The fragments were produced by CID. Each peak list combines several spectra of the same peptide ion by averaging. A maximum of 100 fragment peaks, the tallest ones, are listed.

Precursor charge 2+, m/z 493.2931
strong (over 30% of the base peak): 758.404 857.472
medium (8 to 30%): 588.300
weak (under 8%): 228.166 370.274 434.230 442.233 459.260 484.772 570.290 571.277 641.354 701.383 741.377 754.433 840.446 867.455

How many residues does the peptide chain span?
A total of 9 residues.

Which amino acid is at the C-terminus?
Arginine (R)

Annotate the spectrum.
y4	459.260
y5 +E	588.300
y6 +I	701.383
y7 +G	758.404
y8 +V	857.472
b2 +KV	228.166
b6	641.354
b7 +I	754.433
y4-NH3	442.233
y5-H2O	570.290
y5-NH3	571.277
y7-NH3	741.377
y8-NH3	840.446
precursor-NH3²⁺	484.772

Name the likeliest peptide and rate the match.
KVGIENIGR 99%